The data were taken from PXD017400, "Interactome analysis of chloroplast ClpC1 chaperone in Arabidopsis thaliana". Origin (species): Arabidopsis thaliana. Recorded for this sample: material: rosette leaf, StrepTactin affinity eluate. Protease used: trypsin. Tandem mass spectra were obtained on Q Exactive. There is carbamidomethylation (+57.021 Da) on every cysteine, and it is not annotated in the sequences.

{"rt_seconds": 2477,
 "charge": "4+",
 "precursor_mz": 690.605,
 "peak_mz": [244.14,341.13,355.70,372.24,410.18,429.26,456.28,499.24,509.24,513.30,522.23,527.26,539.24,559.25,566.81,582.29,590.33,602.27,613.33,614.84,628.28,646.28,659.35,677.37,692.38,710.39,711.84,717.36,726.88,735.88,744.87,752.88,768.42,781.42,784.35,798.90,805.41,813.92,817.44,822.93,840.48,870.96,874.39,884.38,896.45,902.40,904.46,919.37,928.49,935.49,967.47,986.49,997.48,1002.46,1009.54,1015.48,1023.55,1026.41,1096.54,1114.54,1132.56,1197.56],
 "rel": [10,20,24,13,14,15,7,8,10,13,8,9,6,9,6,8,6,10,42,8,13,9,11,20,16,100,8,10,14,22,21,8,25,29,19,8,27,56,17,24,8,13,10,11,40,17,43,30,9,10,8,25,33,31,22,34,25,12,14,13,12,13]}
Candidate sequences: unassigned
Measured neutral mass: 2758.391 Da